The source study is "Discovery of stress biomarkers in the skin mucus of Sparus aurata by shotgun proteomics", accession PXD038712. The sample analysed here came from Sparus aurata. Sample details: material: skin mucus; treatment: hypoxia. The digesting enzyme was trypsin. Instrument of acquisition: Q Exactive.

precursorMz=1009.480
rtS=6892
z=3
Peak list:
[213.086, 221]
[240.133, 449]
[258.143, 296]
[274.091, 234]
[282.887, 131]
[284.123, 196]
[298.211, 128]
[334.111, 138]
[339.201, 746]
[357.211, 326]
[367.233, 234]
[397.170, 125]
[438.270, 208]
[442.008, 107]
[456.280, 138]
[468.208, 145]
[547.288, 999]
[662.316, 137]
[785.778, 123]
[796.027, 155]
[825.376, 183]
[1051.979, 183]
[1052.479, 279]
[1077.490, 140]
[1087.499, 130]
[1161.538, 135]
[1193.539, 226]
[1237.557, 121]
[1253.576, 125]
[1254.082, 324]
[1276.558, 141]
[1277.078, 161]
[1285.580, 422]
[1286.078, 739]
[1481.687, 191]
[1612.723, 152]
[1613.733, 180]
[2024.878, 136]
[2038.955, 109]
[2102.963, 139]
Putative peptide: VVVSAPSPDAPM(ox)FVMGVNEEKYDPATMK selected as M+1 - 0.80
Fragment annotation: 240.133 int VSA-H2O, 258.143 int VSA, 284.123 int PDA, 298.211 b3, 357.211 int VVSA, 367.233 b4-H2O, 397.170 int PSPD, 438.270 b5-H2O, 456.280 b5, 468.208 int PSPDA, 547.288 y5, 662.316 y6, 825.376 y7, 1051.979 y18^2+, 1052.479 y18^2+ 13C, 1087.499 y19^2+, 1161.538 y21-CH4SO^2+, 1193.539 y21^2+, 1253.576 y23-CH4SO^2+, 1254.082 y23-CH4SO^2+ 13C, 1285.580 y23^2+, 1286.078 y23^2+ 13C, 1481.687 y13, 1612.723 y14, 1613.733 y14 13C, 2038.955 y18-CH4SO, 2102.963 y18